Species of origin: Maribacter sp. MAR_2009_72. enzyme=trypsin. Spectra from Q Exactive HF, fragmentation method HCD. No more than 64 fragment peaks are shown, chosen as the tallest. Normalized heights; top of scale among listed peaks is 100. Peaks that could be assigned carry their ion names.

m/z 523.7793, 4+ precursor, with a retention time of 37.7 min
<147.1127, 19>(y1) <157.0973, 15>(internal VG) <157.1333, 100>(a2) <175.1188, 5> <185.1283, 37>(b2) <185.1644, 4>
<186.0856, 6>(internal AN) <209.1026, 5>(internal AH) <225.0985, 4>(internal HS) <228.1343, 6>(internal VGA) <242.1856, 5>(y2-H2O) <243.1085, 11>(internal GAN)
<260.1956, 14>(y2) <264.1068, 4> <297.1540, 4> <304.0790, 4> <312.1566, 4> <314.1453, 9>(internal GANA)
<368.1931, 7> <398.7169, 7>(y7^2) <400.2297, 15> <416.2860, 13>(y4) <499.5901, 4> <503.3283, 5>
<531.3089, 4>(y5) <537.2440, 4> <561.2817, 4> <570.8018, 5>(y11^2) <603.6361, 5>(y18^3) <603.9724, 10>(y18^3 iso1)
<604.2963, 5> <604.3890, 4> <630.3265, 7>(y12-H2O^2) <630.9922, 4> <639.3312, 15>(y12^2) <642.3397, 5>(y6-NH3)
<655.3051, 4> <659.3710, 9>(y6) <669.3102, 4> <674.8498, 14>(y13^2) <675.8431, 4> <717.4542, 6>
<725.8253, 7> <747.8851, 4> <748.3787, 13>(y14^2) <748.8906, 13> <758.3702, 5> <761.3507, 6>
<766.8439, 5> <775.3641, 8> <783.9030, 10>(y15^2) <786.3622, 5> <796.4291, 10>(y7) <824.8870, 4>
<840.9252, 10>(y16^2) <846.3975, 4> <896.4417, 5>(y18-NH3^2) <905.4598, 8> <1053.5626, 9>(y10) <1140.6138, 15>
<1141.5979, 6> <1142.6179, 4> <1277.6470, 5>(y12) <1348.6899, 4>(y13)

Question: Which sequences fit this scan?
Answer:
* AIVGANAFAHSSGIHQDGVIK | 99%

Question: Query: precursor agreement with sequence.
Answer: m/z (calc) = 523.7788; error = +0.9 ppm.